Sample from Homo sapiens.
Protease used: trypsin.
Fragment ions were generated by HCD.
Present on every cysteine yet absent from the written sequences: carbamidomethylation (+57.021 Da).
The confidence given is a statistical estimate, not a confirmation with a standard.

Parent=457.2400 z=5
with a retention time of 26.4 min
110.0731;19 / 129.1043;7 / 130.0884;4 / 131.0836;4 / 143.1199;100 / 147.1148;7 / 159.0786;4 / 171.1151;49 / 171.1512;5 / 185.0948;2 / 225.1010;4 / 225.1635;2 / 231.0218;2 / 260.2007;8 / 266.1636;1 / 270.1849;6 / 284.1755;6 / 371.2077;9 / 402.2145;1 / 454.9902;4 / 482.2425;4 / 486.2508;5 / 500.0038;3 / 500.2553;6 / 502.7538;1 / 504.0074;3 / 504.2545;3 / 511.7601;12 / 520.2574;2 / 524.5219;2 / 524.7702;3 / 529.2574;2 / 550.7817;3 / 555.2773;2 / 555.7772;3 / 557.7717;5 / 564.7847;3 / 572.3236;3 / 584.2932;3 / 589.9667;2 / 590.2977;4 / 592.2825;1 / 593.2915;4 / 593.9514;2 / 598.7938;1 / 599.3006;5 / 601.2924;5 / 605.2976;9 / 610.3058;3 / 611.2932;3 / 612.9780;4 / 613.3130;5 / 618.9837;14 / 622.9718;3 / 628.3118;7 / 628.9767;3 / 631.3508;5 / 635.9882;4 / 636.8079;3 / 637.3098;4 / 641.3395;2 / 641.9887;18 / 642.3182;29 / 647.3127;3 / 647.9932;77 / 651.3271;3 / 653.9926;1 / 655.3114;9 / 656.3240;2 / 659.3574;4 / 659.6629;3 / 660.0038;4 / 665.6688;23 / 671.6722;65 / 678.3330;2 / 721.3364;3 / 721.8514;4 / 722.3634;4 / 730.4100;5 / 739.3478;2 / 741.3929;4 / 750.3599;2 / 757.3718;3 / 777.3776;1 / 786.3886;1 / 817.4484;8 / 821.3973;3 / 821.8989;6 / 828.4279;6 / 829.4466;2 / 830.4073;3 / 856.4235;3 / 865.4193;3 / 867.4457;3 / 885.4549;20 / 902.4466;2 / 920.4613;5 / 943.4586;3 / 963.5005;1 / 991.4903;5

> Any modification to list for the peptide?
Nope.

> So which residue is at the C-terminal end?
K (lysine).

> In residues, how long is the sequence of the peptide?
23 residues.

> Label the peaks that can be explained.
y1 (147.1148); y2 (284.1755); y3 (371.2077); y4 (500.2553); y5 (628.3118); y6 (741.3929); y7 (828.4279); y8 (885.4549); y9 2+ (511.7601); y10 2+ (555.2773); y11 2+ (598.7938); y17 3+ (589.9667); y18 3+ (618.9837); y19 3+ (647.9932); y20 3+ (671.6722); b2 (171.1151); b3 (270.1849); y1-H2O (129.1043); y1-NH3 (130.0884); y2-H2O (266.1636); y4-H2O (482.2425); y5-H2O (610.3058); y5-NH3 (611.2932); y8-H2O (867.4457); y9-H2O 2+ (502.7538); b21-NH3 2+ (991.4903); a2 (143.1199); int. AS-CO (131.0836); int. AS (159.0786); int. SH (225.1010); int. ASSR (402.2145); H immonium (110.0731)

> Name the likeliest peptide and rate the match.
AVVASSRLGSASSSHGSIQESHK (prob. 0.99)

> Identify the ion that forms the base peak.
The peak at m/z 143.1199 belongs to a2, i.e. the first 2 residues (AV), charge 1+, minus CO.

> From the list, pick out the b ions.
b2 and b3.

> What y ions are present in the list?
y1, y2, y3, y4, y5, y6, y7, y8, y9, y10, y11, y17, y18, y19 and y20.